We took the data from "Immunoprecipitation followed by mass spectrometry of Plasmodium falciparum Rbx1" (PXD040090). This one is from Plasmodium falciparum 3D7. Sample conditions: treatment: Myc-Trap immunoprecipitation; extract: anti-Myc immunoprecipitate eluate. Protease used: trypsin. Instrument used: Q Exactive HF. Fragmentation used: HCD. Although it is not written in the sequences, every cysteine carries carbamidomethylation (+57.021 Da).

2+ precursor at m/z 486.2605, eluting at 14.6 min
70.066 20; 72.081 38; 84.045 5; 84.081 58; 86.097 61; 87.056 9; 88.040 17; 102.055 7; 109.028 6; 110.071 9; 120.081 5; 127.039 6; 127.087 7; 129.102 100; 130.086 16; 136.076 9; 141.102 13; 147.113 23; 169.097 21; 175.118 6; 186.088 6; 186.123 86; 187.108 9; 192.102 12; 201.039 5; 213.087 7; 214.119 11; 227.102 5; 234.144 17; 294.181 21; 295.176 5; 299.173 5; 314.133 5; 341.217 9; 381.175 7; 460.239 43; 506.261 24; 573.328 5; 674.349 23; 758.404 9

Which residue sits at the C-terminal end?
Lysine, K.

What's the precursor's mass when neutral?
970.506 Da, found by subtracting 1.00728 from the m/z and multiplying the difference by 2.

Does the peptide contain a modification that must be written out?
No, nothing to report.

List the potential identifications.
NVNALPESK
Probability: 99%
Could also be: -

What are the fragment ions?
mz,ion
147.113,y1
234.144,y2
460.239,y4
573.328,y5
758.404,y7
214.119,b2
129.102,y1-H2O
130.086,y1-NH3
87.056,a1
186.123,a2
186.088,internal-NA
227.102,internal-PE
299.173,internal-NAL
314.133,internal-PES
70.066,P immonium
72.081,V immonium
84.045,E-H2O immonium
84.081,K-NH3 immonium
86.097,L/I immonium
102.055,E immonium

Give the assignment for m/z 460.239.
m/z: 460.239 | Ion: y4 | Description: the last 4 residues (PESK), charge 1+